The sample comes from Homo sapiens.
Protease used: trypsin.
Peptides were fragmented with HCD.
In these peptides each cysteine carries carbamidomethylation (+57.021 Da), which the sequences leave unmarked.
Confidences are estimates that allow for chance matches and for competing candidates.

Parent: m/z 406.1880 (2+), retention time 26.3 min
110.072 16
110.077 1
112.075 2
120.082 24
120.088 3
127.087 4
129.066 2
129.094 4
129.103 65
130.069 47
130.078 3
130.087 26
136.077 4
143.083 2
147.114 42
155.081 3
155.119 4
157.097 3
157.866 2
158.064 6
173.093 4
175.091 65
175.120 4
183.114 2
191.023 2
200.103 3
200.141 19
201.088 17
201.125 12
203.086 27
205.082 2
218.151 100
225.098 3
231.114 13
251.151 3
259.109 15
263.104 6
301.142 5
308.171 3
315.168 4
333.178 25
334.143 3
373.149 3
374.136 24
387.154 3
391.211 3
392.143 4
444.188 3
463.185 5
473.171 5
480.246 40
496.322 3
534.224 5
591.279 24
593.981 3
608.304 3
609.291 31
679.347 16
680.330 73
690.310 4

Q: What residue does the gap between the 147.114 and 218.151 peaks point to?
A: Gap: 71.037 | Match: alanine (A) | Residue mass: 71.037

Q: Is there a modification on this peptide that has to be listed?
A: Yes, list deamidation on Q3.

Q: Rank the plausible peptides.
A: MAQ[Deamidated]FDAK [99%]

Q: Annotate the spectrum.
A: immonium F = 120.082 | y1-H2O = 129.103 | y1-NH3 = 130.087 | y1 = 147.114 | internal-AQ[Deamidated]-CO = 173.093 | a2 = 175.091 | y2-H2O = 200.141 | internal-AQ[Deamidated] = 201.088 | y2-NH3 = 201.125 | b2 = 203.086 | y2 = 218.151 | internal-FD = 263.104 | y3-H2O = 315.168 | y3 = 333.178 | internal-FDA = 334.143 | internal-AQ[Deamidated]FD = 463.185 | y4 = 480.246 | y5-H2O = 591.279 | y5 = 609.291 | y6 = 680.330

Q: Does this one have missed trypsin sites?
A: No missed sites.

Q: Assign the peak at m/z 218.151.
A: The m/z 218.151 peak is y2, meaning the last 2 residues (AK), charge 1+.

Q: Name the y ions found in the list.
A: y1, y2, y3, y4, y5 and y6.